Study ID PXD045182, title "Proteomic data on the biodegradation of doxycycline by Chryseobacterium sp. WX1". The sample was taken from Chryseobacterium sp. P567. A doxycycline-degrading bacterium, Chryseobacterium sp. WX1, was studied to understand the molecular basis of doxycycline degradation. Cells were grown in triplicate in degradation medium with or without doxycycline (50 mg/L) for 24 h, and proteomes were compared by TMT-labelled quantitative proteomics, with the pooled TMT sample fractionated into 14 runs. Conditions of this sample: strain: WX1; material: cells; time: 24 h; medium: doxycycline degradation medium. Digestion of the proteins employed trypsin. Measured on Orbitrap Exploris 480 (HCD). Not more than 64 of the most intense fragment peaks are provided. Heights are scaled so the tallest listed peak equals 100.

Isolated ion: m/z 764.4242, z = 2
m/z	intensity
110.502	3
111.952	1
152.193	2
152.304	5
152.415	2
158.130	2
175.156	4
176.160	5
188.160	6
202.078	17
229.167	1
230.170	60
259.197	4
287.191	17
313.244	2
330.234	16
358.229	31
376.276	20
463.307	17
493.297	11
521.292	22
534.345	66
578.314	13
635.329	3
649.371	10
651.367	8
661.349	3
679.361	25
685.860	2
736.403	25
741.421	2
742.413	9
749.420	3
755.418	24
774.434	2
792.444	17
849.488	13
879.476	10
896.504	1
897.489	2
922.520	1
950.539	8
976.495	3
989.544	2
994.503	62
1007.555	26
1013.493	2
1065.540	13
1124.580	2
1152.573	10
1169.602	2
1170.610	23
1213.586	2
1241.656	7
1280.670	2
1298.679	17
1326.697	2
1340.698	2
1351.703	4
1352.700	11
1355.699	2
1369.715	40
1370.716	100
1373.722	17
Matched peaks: intact tag at 230.170, a1 at 259.197, b1 at 287.191, a2 at 330.234, b2 at 358.229, y1 at 376.276, y2 at 463.307, a3 at 493.297, b3 at 521.292, y3 at 534.345, b4 at 578.314, y4 at 649.371, a5 at 651.367, b5-18 at 661.349, b5 at 679.361, y5 at 736.403, parent-18^2 at 755.418, b6-18 at 774.434, b6 at 792.444, y6 at 849.488, b7 at 879.476, y7 at 950.539, b8-18 at 976.495, y8-18 at 989.544, b8 at 994.503, y8 at 1007.555, b9 at 1065.540, a10 at 1124.580, b10 at 1152.573, y9 at 1170.610, y10 at 1241.656
Leading candidate: (tmt)-GAYGTLSDASK(tmt)
Confidence in the match: 99%
Elemental formula: C61[13C]8H112N14[15N]2O22
Precursor mass error: -0.5 ppm
Bond coverage: 10 of 10
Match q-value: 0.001
Order not fixed by the main ion series: none